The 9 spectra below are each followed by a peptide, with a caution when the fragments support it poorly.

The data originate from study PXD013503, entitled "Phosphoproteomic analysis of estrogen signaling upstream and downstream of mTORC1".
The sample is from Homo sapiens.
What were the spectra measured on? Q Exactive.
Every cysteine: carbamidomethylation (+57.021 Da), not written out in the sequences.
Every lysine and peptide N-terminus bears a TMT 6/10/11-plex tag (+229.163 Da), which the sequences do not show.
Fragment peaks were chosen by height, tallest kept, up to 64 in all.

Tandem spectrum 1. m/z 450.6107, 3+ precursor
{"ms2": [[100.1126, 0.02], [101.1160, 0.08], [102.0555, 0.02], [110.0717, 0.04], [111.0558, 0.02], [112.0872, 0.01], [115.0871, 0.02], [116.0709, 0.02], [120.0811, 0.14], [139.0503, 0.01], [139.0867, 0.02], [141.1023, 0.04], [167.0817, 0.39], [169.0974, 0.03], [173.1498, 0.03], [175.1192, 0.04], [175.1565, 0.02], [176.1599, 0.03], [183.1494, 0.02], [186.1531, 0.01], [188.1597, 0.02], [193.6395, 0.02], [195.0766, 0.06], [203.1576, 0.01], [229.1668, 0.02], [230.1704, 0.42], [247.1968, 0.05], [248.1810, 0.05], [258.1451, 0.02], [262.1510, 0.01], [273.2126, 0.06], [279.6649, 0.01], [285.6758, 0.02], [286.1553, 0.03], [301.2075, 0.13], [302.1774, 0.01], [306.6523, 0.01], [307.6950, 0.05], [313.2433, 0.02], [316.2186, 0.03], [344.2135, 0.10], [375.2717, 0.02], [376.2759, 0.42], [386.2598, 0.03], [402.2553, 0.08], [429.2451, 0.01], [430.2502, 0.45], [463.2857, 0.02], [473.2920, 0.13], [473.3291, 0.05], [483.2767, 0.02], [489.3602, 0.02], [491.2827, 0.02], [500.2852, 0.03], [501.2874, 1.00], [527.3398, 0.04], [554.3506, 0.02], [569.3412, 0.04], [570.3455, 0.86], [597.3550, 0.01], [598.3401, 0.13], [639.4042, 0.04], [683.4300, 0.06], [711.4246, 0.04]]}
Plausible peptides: unknown

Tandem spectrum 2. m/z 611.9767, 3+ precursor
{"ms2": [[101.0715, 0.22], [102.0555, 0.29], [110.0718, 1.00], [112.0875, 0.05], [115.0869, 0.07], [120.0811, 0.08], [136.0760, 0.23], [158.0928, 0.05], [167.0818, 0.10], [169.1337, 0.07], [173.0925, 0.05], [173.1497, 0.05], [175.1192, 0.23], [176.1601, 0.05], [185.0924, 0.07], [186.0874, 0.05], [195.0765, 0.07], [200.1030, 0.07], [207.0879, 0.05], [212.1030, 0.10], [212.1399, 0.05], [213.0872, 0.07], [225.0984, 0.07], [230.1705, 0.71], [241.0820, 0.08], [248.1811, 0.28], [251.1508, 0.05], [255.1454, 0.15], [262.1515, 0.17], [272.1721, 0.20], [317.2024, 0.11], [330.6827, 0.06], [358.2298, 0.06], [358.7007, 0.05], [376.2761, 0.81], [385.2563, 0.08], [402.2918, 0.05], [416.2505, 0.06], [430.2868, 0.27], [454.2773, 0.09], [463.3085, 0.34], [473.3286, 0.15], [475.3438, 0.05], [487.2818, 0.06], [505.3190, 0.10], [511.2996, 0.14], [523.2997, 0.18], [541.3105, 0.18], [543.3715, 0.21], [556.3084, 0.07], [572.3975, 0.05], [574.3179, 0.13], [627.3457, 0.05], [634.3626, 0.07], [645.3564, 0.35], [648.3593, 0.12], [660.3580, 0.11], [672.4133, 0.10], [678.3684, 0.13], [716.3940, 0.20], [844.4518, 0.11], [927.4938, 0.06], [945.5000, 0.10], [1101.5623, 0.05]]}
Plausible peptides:
1) WASAAQTIHSS(+79.97)LPR (0.80)
2) WASAAQTIHS(+79.97)SLPR (0.15)
From protein: Kinesin-like protein KIF26A (KIF26A, Q9ULI4)
Fragment ions (top candidate): 101.07 = imm(Q) | 110.07 = imm(H) | 112.09 = imm(R-17) | 158.09 = y(1)-17 | 175.12 = y(1) | 230.17 = intact tag | 255.15 = y(2)-17 | 272.17 = y(2) | 385.26 = y(3) | 416.25 = b(1) | 454.28 = y(4)-98 | 487.28 = b(2) | 541.31 = y(5)-98 | 556.31 = b(3)-18 | 574.32 = b(3) | 627.35 = b(4)-18 | 645.36 = b(4) | 678.37 = y(6)-98 | 716.39 = b(5) | 844.45 = b(6) | 927.49 = b(7)-18 | 945.50 = b(7)

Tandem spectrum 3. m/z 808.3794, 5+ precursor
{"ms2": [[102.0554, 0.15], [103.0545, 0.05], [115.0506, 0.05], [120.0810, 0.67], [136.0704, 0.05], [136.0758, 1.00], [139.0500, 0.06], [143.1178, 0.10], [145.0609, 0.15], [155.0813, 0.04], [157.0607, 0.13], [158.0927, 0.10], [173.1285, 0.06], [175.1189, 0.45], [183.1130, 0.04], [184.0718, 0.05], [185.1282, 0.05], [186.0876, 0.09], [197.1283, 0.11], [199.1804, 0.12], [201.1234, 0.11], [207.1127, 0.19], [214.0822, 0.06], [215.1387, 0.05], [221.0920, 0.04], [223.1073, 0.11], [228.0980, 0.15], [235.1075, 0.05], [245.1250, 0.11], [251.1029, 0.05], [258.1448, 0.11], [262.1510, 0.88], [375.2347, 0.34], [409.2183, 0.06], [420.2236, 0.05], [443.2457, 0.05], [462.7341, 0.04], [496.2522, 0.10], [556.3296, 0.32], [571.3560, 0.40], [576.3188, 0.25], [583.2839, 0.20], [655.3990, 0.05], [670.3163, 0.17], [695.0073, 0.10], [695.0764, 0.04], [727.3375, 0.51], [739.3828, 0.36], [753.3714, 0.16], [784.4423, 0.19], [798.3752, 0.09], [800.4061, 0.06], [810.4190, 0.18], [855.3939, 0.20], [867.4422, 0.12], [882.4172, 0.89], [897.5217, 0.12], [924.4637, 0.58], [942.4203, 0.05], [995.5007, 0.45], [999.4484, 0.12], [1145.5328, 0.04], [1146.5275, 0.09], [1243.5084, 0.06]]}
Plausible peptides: unidentified

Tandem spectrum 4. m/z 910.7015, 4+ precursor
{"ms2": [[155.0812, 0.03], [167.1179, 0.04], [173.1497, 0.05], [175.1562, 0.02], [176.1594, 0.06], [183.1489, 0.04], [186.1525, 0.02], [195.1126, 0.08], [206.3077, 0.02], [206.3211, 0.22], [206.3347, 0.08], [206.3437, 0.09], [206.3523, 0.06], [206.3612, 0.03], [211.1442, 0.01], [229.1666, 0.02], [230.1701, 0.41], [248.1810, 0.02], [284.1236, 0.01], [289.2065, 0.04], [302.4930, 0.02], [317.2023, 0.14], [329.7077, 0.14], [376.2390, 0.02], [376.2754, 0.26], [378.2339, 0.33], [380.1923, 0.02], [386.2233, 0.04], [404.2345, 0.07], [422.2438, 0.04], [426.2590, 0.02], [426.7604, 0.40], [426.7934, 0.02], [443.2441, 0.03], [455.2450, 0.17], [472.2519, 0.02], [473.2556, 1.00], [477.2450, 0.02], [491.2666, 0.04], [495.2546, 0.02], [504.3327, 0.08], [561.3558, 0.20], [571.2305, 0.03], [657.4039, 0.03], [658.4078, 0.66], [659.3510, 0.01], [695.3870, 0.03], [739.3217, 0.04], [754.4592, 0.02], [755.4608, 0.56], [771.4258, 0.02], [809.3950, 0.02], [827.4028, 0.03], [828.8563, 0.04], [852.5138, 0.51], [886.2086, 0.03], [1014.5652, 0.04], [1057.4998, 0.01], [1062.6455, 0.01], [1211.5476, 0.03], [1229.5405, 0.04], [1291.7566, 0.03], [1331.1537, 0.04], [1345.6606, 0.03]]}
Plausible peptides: none found

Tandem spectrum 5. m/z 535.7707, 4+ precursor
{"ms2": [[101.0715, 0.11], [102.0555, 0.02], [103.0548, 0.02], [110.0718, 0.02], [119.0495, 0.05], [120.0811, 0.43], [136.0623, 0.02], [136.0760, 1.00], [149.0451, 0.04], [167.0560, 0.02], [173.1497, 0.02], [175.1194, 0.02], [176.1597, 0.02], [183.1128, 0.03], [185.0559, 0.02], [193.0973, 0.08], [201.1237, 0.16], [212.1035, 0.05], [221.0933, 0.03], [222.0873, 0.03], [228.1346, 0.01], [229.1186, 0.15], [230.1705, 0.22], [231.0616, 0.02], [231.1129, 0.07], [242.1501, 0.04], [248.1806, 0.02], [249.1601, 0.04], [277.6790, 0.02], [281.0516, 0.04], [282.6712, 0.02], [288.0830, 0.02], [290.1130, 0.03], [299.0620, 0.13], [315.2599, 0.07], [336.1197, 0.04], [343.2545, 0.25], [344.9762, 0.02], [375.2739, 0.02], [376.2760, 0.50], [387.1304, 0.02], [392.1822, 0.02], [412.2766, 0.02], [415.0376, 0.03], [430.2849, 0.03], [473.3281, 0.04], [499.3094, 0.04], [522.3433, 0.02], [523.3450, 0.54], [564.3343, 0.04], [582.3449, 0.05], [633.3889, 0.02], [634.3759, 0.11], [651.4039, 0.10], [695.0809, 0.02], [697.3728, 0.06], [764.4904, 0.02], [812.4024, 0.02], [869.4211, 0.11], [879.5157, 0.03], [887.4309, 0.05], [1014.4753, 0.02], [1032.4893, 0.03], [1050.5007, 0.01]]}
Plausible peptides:
1) LSS(+79.97)TDDGYIDLQFK (0.70)
2) LSST(+79.97)DDGYIDLQFK (0.20)
3) LS(+79.97)STDDGYIDLQFK (0.05)
From protein: Transmembrane protein 230 (TMEM230, Q96A57)
Fragment ions (top candidate): 101.07 = imm(Q) | 120.08 = imm(F) | 136.08 = imm(Y) | 193.10 = int. GY-28 | 201.12 = int. ID-28 | 221.09 = int. GY | 229.12 = int. ID | 230.17 = intact tag | 231.06 = int. DD | 242.15 = int. LQ | 288.08 = int. DDG | 315.26 = a(1) | 336.12 = int. DGY | 343.25 = b(1) | 376.28 = y(1) | 392.18 = int. YID | 412.28 = b(2)-18 | 430.28 = b(2) | 499.31 = b(3)-98 | 523.35 = y(2) | 633.39 = y(3)-18 | 634.38 = y(3)-17 | 651.40 = y(3) | 764.49 = y(4) | 879.52 = y(5) | 887.43 = b(7)-98 | 1050.50 = b(8)-98

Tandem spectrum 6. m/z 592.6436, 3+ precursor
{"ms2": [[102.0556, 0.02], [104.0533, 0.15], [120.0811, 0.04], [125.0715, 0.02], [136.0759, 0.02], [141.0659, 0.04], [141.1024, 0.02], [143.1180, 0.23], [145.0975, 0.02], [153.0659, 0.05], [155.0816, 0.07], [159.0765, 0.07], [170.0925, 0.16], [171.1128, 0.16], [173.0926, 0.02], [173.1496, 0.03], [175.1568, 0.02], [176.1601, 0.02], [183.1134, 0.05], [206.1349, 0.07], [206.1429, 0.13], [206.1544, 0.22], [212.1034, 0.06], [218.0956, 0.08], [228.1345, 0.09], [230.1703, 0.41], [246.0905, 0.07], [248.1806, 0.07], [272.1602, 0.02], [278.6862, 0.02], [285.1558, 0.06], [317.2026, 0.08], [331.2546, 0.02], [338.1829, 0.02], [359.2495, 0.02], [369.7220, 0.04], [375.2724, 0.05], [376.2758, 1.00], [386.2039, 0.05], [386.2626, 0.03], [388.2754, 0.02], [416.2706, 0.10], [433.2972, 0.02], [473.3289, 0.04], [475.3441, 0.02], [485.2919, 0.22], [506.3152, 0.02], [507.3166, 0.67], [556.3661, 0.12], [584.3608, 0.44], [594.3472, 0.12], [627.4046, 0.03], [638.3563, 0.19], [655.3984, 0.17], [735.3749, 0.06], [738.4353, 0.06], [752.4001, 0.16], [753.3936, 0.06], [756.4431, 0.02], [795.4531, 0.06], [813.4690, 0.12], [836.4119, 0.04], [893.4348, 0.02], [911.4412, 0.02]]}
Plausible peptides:
1) SVS(+79.97)VATGLNMMK (0.99)
Mods: phosphorylation on S3
Error: -2.2 ppm
From protein: BAR/IMD domain-containing adapter protein 2-like 1 (BAIAP2L1, Q9UHR4)
Order not shown by the fragments: S3-G7
Fragment ions: 104.05 = imm(M) | 141.07 = int. TG-18 | 143.12 = int. VA-28 | 145.10 = int. AT-28 | 155.08 = int. AT-18 | 159.08 = int. TG | 171.11 = int. VA | 173.09 = int. AT | 218.10 = int. NM-28 | 228.13 = int. LN | 230.17 = intact tag | 246.09 = int. NM | 272.16 = int. VAT | 285.16 = int. GLN | 317.20 = b(1) | 359.25 = y(1)-17 | 376.28 = y(1) | 386.20 = int. TGLN | 388.28 = a(2) | 416.27 = b(2) | 485.29 = b(3)-98 | 507.32 = y(2) | 584.36 = b(4)-98 | 638.36 = y(3) | 655.40 = b(5)-98 | 752.40 = y(4) | 753.39 = y(4) iso1 | 756.44 = b(6)-98 | 813.47 = b(7)-98 | 836.41 = b(6)-18 | 893.43 = b(7)-18 | 911.44 = b(7)

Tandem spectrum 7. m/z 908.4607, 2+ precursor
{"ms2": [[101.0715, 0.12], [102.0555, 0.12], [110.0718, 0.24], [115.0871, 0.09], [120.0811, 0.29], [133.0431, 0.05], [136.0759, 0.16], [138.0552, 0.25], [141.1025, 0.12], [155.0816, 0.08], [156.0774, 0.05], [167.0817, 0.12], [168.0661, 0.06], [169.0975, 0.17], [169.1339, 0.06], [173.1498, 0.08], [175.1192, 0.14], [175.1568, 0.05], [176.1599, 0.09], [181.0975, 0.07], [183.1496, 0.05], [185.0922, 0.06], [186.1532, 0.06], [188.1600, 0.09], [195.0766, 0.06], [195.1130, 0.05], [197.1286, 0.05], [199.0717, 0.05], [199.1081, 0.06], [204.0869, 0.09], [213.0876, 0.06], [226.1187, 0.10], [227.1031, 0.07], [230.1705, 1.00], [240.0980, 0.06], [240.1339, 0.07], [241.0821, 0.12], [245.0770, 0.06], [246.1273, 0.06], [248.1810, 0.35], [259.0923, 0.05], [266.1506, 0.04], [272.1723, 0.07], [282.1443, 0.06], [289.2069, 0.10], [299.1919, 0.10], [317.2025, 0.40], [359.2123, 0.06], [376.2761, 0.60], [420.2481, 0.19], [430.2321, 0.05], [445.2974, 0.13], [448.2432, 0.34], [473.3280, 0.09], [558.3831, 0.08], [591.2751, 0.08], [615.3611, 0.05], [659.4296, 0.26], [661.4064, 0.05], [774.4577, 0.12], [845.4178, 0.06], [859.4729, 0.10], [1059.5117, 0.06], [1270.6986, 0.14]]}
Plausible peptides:
1) SMPWNVDTLS(+79.97)K (0.98)
Mods: phosphorylation on S10
Error: +1.4 ppm
From protein: Hsp90 co-chaperone Cdc37 (CDC37, Q16543)
Order not shown by the fragments: P3-N5, V6-D7, T8-S10
Fragment ions: 230.17 = intact tag | 289.21 = a(1) | 317.20 = b(1) | 376.28 = y(1) | 420.25 = a(2) | 430.23 = b(2)-18 | 445.30 = y(2)-98 | 448.24 = b(2) | 558.38 = y(3)-98 | 659.43 = y(4)-98 | 774.46 = y(5)-98 | 845.42 = b(5) | 859.47 = parent-98^2 | 1059.51 = b(7) | 1270.70 = y(9)-98

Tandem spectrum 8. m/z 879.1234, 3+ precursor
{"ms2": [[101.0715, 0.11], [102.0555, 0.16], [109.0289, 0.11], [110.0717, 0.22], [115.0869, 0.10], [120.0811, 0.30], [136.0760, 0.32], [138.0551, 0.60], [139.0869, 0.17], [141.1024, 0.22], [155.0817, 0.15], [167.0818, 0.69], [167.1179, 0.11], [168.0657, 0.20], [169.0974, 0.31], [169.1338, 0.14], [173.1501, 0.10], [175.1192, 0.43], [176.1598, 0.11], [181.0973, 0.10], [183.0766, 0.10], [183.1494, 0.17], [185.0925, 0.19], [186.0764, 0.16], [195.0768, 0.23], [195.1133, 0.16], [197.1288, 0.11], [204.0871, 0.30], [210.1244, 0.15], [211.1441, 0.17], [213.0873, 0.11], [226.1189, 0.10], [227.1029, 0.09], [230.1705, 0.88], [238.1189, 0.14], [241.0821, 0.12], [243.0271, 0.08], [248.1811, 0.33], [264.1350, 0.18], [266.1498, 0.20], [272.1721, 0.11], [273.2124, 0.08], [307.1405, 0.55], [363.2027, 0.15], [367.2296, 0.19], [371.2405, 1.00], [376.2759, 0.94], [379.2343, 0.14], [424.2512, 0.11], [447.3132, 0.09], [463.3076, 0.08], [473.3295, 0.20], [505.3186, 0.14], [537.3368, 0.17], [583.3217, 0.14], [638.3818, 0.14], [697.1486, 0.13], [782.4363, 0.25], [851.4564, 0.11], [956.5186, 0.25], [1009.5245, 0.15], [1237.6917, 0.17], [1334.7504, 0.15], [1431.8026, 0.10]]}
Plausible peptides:
1) HGLTSGSAS(+79.97)PPPPALPLYPDPVR (0.80)
2) HGLTSGS(+79.97)ASPPPPALPLYPDPVR (0.15)
From protein: Zinc finger protein 592 (ZNF592, Q92610)
Fragment ions (top candidate): 110.07 = imm(H) | 136.08 = imm(Y) | 175.12 = y(1) | 230.17 = intact tag | 266.15 = int. PPA | 363.20 = int. PPPA | 367.23 = b(1) | 371.24 = y(3) | 379.23 = int. PPAL | 424.25 = b(2) | 537.34 = b(3) | 583.32 = y(5) | 638.38 = b(4) | 782.44 = b(6) | 851.46 = b(7)-18 | 956.52 = y(8) | 1009.52 = b(9)-98 | 1237.69 = y(11) | 1334.75 = y(12) | 1431.80 = y(13)

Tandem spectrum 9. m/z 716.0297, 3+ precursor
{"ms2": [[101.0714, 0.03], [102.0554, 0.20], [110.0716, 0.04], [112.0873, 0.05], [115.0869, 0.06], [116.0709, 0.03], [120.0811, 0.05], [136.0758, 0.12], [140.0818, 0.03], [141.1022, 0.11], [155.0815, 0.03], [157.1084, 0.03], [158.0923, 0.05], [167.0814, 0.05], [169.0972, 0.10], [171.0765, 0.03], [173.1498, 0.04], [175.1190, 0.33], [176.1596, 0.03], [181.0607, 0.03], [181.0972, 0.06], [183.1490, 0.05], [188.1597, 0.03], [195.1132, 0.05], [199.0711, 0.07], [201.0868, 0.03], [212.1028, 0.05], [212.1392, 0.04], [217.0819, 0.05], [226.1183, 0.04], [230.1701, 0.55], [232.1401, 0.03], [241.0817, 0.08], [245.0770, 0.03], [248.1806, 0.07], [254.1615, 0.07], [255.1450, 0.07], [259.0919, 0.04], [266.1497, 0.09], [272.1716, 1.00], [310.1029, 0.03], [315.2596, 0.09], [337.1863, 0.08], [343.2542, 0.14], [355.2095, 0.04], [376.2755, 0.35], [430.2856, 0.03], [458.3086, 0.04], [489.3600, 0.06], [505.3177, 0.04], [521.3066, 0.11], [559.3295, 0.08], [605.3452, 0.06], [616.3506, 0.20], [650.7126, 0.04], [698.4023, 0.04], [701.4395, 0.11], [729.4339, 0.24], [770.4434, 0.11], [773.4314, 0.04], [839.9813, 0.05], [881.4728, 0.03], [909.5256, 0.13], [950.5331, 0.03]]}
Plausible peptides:
1) ISEGLPT(+79.97)PTKMT(+79.97)PR (0.95)
Mods: phosphorylation on T7 and phosphorylation on T12
Error: -1.8 ppm
From protein: Retinoblastoma-associated protein (RB1, P06400)
Order not shown by the fragments: P6-T12
Fragment ions: 102.06 = imm(E) | 112.09 = imm(R-17) | 157.11 = y(1)-18 | 158.09 = y(1)-17 | 175.12 = y(1) | 199.07 = int. SE-18 | 217.08 = int. SE | 230.17 = intact tag | 254.16 = y(2)-18 | 255.15 = y(2)-17 | 272.17 = y(2) | 315.26 = a(1) | 343.25 = b(1) | 355.21 = y(3)-98 | 430.29 = b(2) | 521.31 = y(7)-98^2 | 559.33 = b(3) | 616.35 = b(4) | 701.44 = a(5) | 729.43 = b(5) | 909.53 = b(7)-98